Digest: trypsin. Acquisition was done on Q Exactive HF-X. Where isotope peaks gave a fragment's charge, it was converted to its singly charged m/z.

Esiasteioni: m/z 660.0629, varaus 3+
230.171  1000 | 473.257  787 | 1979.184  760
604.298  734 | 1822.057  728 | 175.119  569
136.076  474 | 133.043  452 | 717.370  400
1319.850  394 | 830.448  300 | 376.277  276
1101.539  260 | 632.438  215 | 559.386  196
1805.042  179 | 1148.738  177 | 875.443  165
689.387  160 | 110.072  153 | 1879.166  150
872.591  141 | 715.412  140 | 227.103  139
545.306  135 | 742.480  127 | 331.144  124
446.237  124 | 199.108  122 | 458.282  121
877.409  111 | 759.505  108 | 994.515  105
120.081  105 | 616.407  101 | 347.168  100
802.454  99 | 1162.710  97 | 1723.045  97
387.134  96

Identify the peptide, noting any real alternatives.
[TMT6plex]-K[Succinyl]SDGIYIINLK[TMT6plex]R (0.90)

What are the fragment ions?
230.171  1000 cleaved tag | 473.257  787 unassigned | 1979.184  760 unassigned
604.298  734 unassigned | 1822.057  728 unassigned | 175.119  569 y1+
136.076  474 Imm-Y | 133.043  452 unassigned | 717.370  400 b4+
1319.850  394 unassigned | 830.448  300 b5+ | 376.277  276 unassigned
1101.539  260 unassigned | 632.438  215 unassigned | 559.386  196 unassigned
1805.042  179 unassigned | 1148.738  177 y7+ | 875.443  165 unassigned
689.387  160 unassigned | 110.072  153 unassigned | 1879.166  150 unassigned
872.591  141 y5+ | 715.412  140 unassigned | 227.103  139 unassigned
545.306  135 unassigned | 742.480  127 y4-NH3+ | 331.144  124 unassigned
446.237  124 unassigned | 199.108  122 unassigned | 458.282  121 b1+
877.409  111 unassigned | 759.505  108 y4+ | 994.515  105 unassigned
120.081  105 unassigned | 616.407  101 unassigned | 347.168  100 unassigned
802.454  99 a5+ | 1162.710  97 unassigned | 1723.045  97 unassigned
387.134  96 unassigned

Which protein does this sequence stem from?
Small ribosomal subunit protein uS2B (RPSA2, A0A8I5KQE6), residues 42 to 53; it is shared, with other genes numbering 1.

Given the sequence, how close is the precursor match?
Error in ppm: +0.2 (calculated m/z 660.0628).

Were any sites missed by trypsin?
Cleavage was missed after K11, for a total of 1.